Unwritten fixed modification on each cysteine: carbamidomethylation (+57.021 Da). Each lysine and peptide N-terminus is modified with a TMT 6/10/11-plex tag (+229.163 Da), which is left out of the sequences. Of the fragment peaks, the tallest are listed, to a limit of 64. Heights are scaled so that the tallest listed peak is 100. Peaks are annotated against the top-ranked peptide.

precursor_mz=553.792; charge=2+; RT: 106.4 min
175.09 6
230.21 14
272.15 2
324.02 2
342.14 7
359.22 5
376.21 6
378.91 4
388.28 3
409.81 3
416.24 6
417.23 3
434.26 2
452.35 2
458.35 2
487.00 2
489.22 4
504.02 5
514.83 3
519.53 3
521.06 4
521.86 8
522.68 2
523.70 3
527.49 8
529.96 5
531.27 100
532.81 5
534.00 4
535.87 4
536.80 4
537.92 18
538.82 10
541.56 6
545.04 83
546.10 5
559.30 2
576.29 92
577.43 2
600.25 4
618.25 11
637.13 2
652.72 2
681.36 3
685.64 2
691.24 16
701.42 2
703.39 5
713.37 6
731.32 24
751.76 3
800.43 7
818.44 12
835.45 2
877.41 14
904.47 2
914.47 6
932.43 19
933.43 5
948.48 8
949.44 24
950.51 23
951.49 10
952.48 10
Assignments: y(1) (175.09), y(3) (376.21), y(4) (489.22), y(5) (576.29), y(6) (691.24), b(1) (416.24), b(2) (531.27), b(3) (618.25), b(4) (731.32), b(5) (818.44), b(6) (932.43), y(2)-NH3 (272.15), y(3)-NH3 (359.22), y(5)-NH3 (559.30), b(3)-H2O (600.25), b(4)-H2O (713.37), b(5)-H2O (800.43), b(6)-H2O (914.47), a(1) (388.28), a(4) (703.39), a(6) (904.47), parent-H2O 2+ (545.04), y(5) isotope (577.43), b(6) isotope (933.43)
Candidate peptides:
- WDSISNR [99%]
Matched intensity: 63% | Cleavages seen: 6 of 6 | Taxon: Rattus norvegicus | Precursor neutral mass: 1105.569 Da | Order not fixed by the main ion series: none

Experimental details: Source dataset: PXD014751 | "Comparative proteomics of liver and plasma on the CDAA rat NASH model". The sample was taken from Rattus norvegicus. Conditions of this sample: strain: Han Wistar (RjHan:WI); time: 12 weeks on diet; diet: CDAA and CSAA animals mixed in one TMT plex. Proteolytic enzyme: trypsin. The measurements used Orbitrap Fusion Lumos as the mass spectrometer and CID for fragmentation. Expect fragment mass errors of up to 0.5 m/z.